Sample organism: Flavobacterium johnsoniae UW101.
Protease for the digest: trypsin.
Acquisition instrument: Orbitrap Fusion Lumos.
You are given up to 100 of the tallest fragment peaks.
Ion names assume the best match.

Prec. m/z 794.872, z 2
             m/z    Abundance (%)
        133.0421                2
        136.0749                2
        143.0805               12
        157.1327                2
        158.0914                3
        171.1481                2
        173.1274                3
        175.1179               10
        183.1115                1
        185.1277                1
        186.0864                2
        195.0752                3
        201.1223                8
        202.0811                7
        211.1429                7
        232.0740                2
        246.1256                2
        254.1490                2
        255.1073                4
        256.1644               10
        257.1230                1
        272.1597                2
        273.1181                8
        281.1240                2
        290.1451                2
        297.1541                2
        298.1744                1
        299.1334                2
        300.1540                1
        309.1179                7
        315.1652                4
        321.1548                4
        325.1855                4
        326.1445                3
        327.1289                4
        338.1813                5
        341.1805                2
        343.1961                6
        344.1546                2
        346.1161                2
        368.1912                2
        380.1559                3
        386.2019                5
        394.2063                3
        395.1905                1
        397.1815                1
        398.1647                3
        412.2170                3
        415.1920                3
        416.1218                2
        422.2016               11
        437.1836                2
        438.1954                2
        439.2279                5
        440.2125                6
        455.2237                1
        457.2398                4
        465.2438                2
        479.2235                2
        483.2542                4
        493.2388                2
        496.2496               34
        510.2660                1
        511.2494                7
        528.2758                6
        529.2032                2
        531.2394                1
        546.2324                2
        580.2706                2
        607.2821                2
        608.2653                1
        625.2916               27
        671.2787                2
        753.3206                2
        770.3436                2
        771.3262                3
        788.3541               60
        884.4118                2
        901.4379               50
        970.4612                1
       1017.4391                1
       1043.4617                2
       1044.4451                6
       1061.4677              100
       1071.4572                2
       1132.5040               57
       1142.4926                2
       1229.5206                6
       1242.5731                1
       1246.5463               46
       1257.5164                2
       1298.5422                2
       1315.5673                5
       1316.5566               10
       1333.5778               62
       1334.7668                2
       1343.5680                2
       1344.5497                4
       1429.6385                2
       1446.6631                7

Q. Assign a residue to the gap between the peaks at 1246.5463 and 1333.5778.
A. The step is 87.0315; serine (S) has residue mass 87.0320 and matches it.

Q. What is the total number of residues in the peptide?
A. Residue count: 14.

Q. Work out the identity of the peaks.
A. imm(C(cam)) at 133.0421, imm(Y) at 136.0749, b2 at 143.0805, int(AL-CO) at 157.1327, y1-NH3 at 158.0914, int(LS-CO) at 173.1274, y1 at 175.1179, int(LS-H2O) at 183.1115, int(AL) at 185.1277, int(NA) at 186.0864, int(LS) at 201.1223, int(SN) at 202.0811, int(AC[Carbamidomethyl]) at 232.0740, int(ALS-H2O) at 254.1490, int(SNA-H2O) at 255.1073, b3 at 256.1644, int(ALS) at 272.1597, int(SNA) at 273.1181, int(LSN-H2O) at 297.1541, int(LSN) at 315.1652, y2-NH3 at 321.1548, b4-H2O at 325.1855, y2 at 338.1813, b4 at 343.1961, int(NAC[Carbamidomethyl]) at 346.1161, int(ALSN) at 386.2019, y3-NH3 at 422.2016, int(C[Carbamidomethyl]LY) at 437.1836, y3 at 439.2279, b5-NH3 at 440.2125, b5 at 457.2398, y4-NH3 at 479.2235, y4 at 496.2496, b6-H2O at 510.2660, b6-NH3 at 511.2494, b6 at 528.2758, y8²⁺ at 531.2394, y5-H2O at 607.2821, y5-NH3 at 608.2653, y5 at 625.2916, b7-NH3 at 671.2787, y6-H2O at 770.3436, y6-NH3 at 771.3262, y6 at 788.3541, y7-NH3 at 884.4118, y7 at 901.4379, y8-H2O at 1043.4617, y8-NH3 at 1044.4451, y8 at 1061.4677, y9 at 1132.5040, y10-NH3 at 1229.5206, y10 at 1246.5463, y11-H2O at 1315.5673, y11-NH3 at 1316.5566, y11 at 1333.5778, y12-NH3 at 1429.6385, y12 at 1446.6631

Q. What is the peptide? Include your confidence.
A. AALSNAC[Carbamidomethyl]LYEGTYR (confident, 99%)

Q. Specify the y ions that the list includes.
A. y1, y2, y3, y4, y5, y6, y7, y8, y9, y10, y11 and y12.

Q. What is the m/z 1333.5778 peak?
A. Peak m/z 1333.5778 -> y11: the last 11 residues (SNACLYEGTYR), charge 1+.

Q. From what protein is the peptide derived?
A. RagB/SusD domain protein (Fjoh_4815, A5FAF6), residues 216 to 229.